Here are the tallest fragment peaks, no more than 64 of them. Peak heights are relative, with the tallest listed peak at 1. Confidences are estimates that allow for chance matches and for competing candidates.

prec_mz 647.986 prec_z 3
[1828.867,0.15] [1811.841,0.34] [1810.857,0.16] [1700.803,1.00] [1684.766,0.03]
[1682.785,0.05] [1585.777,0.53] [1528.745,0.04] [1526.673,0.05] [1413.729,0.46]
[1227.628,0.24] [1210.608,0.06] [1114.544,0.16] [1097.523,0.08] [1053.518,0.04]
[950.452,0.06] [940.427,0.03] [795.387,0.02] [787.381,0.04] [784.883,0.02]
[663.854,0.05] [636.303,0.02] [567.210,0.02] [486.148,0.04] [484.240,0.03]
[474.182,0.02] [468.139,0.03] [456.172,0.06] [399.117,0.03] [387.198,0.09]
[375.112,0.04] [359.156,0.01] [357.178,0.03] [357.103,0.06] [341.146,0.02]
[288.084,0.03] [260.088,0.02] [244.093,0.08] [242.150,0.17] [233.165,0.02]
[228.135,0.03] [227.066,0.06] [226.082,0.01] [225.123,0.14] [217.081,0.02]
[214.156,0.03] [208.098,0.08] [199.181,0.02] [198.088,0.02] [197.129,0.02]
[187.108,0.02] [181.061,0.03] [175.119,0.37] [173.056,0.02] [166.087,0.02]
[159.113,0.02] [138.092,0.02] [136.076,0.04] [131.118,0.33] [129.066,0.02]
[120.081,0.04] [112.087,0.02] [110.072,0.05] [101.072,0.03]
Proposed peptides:
#1 IQDGDSVIFYNFRPDR	0.99
Bonds covered: 11 of 15; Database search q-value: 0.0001; From protein: 2,3-bisphosphoglycerate-independent phosphoglycerate mutase (gpmI, P39773); Location: 249-264; Residues the ladder does not order: Y10-R13, P14-D15
Peak identities: imm Q 101.072 | imm R-NH3 112.087 | imm F 120.081 | imm Y 136.076 | int. SV-CO 159.113 | int. DG 173.056 | y1 175.119 | int. SV 187.108 | a2 214.156 | b2-NH3 225.123 | b2 242.150 | int. QD 244.093 | int. GDS 260.088 | int. DGD 288.084 | b3 357.178 | int. GDSV 359.156 | int. DGDS 375.112 | y3 387.198 | y7 2+ 484.240 | y10 2+ 663.854 | y13-NH3 2+ 784.883 | y6-NH3 787.381 | y7-NH3 950.452 | y8-NH3 1097.523 | y8 1114.544 | y9-NH3 1210.608 | y9 1227.628 | y11 1413.729 | y12 1528.745 | y13 1585.777 | y14-H2O 1682.785 | y14 1700.803 | y15-H2O 1810.857 | y15-NH3 1811.841 | y15 1828.867

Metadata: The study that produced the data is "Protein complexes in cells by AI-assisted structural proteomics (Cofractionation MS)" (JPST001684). The sample under study is from Bacillus subtilis subsp. subtilis str. 168. The sample: strain: 168. Proteins were subjected to digestion with trypsin. MS instrument: Q Exactive.